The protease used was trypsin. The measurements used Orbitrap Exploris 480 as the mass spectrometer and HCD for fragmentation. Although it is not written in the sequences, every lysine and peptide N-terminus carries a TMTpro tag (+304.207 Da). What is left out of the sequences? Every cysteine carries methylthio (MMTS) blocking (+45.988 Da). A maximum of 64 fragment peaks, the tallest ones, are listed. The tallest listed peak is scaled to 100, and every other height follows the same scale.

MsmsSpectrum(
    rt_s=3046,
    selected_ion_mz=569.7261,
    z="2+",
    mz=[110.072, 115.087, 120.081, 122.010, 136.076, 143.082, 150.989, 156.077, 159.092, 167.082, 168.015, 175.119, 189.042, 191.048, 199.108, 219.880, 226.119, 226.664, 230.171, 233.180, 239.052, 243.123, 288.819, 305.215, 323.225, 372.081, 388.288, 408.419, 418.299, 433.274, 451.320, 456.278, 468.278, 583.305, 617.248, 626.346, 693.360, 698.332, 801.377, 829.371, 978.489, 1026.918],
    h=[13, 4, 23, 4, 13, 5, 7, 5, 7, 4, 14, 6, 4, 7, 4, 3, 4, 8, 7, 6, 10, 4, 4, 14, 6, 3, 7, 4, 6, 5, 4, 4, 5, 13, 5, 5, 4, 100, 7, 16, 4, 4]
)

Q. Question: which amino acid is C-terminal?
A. C, cysteine.

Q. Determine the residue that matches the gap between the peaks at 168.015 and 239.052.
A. Gap: 71.037 | Match: alanine (A) | Residue mass: 71.037

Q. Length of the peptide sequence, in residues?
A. The peptide is 7 residues long.

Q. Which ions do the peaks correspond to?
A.
y1 168.02
y2 239.05
b1 468.28
b2 583.31
b3 698.33
b4 829.37
a4 801.38
internal AA-CO 115.09
internal AA 143.08
Imm-Y 136.08
intact tag 305.22

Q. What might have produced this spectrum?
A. YDDMAAC
Match confidence: near certain, 99%

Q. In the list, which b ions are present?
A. b1, b2, b3 and b4.

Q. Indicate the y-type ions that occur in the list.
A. y1 and y2.

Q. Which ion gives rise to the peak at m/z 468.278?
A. The peak at m/z 468.278 is b1: the first residue (Y), charge 1+.

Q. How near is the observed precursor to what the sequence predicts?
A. We calculate m/z 569.7305, so the error is -7.8 ppm.